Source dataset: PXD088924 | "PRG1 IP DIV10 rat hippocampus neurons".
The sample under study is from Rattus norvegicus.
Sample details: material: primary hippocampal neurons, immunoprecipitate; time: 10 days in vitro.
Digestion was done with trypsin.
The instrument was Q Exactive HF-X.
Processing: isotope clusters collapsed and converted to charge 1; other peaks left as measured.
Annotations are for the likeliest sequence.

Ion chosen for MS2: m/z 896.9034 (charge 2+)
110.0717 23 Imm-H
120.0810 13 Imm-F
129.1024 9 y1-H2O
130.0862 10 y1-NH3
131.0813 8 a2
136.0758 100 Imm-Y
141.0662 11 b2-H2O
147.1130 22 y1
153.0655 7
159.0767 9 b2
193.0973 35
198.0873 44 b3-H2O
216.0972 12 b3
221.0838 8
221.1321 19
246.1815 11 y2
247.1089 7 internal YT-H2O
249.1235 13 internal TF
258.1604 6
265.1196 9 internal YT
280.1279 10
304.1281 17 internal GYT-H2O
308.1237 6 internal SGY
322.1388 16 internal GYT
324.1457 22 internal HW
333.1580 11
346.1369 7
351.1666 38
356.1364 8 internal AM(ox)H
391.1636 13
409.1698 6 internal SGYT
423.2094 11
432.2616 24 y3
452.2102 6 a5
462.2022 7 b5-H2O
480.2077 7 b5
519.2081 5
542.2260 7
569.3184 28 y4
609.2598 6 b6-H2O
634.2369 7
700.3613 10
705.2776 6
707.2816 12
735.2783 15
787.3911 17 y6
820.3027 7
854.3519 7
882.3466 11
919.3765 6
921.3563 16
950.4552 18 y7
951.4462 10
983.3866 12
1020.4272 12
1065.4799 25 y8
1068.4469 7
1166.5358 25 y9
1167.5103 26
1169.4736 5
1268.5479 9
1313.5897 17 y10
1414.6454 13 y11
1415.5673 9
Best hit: ASGYTFTDYAM(ox)HWVK (99%)
Mods: oxidation on M11
Calculated monoisotopic mass: 1791.7927 Da
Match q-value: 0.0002
Order taken from the database: A1-S2, A10-M11